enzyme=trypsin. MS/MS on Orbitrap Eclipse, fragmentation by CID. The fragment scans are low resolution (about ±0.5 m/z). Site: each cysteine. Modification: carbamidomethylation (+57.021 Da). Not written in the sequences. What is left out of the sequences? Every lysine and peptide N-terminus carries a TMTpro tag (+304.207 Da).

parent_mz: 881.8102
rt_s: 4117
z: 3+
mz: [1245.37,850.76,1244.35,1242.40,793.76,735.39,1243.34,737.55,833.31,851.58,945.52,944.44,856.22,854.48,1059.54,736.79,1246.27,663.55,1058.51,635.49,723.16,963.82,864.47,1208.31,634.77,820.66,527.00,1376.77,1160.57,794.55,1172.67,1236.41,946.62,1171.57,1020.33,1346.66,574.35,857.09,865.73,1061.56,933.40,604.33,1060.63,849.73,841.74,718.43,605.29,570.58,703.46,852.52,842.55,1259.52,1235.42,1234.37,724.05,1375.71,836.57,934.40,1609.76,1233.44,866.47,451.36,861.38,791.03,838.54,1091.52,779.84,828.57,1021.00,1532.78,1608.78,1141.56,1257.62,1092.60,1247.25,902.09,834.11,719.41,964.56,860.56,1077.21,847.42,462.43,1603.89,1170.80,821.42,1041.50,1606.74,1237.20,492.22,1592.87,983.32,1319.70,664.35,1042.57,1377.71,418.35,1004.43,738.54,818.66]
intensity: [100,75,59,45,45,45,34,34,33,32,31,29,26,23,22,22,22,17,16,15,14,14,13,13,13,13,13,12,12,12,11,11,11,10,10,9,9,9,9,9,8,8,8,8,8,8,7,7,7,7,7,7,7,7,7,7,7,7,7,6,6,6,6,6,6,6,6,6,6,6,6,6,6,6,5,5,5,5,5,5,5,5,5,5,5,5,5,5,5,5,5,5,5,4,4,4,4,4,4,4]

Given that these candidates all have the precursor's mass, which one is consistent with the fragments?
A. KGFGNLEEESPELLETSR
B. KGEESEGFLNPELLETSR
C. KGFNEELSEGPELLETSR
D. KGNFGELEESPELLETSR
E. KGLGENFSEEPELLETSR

Pick B, KGEESEGFLNPELLETSR. Matched b and y ions: 14 for A, 23 for B, 13 for C, 13 for D and 14 for E.

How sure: 0.99
Peak labels: 492.22 is y4, 527.00 is b4++, 634.77 is b6++, 663.55 is b7++, 718.43 is y6, 736.79 is b8++, 737.55 is b1, 738.54 is b1 isotope, 793.76 is b9++, 847.42 is y7, 850.76 is b10++, 944.44 is y8, 963.82 is b12++, 1020.33 is b13++, 1058.51 is y9, 1171.57 is y10, 1375.71 is y12